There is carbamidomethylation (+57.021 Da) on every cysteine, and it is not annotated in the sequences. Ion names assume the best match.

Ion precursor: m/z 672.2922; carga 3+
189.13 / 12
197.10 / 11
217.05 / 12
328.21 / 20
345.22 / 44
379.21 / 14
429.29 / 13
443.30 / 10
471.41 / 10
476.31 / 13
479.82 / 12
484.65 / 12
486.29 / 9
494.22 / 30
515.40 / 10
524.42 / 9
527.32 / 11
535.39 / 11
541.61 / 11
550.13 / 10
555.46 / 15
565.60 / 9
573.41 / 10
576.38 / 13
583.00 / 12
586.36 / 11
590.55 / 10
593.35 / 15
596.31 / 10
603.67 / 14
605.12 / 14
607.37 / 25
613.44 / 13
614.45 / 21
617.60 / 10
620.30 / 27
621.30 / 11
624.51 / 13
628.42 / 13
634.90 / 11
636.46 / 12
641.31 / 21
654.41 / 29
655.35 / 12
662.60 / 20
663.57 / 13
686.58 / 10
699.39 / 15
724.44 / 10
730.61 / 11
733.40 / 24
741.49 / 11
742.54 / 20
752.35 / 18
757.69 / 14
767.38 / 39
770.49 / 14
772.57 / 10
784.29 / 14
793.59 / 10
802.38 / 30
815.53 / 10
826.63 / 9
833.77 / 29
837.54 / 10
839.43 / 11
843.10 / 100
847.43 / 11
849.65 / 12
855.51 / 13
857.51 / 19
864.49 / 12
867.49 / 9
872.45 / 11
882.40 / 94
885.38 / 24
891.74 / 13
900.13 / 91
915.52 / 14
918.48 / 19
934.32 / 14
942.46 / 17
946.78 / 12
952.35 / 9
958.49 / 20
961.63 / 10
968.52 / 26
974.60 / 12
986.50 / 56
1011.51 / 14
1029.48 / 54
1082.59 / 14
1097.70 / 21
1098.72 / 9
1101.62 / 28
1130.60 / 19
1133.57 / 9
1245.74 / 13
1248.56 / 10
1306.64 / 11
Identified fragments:
- y3+, 379.21
- y4+, 494.22
- y5+, 607.37
- y6+, 767.38
- y7+, 882.40
- y8+, 1029.48
- y8++, 515.40
- y9+, 1130.60
- y13++, 843.10
- y14++, 900.13
- b2+, 217.05
- b6+, 699.39
- b7+, 885.38
- b7++, 443.30
- b8+, 986.50
- b9+, 1133.57
- b10+, 1248.56
- a2+, 189.13
Potential peptides:
- DTNPRDWTFDCIDTMK [99%]
Mods: only the fixed ones | Chemical formula: C85H127N23O30S2 | Monoisotopic mass: 2013.8561 Da | Error: -0.6 ppm | Cleavages seen: 10 of 15 | Precursor neutral mass: 2013.855 Da

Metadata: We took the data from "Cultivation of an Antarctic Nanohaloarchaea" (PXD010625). The study cultivates the Antarctic nanohaloarchaeon Candidatus Nanohaloarchaeum antarcticus and shows it depends on the haloarchaeal host Halorubrum lacusprofundi. Proteomics of an enrichment co-culture rich in the nanohaloarchaeon assessed its metabolic pathways and the very large SPEARE protein. Protein from one culture was separated by gel electrophoresis into molecular-weight slices, and each slice was analysed. Sample conditions: run type: fraction series; organism: Candidatus Nanohaloarchaeum antarcticus with Halorubrum lacusprofundi (enrichment co-culture); material: cells (whole cell protein extract); extract: SDS-PAGE gel slice, in-gel trypsin digest; fraction: gel slice 95-175 kDa. The protein sample was treated with trypsin for digestion. The data come from Orbitrap Fusion Lumos. Fragment masses are of low resolution, good to about 0.5 m/z.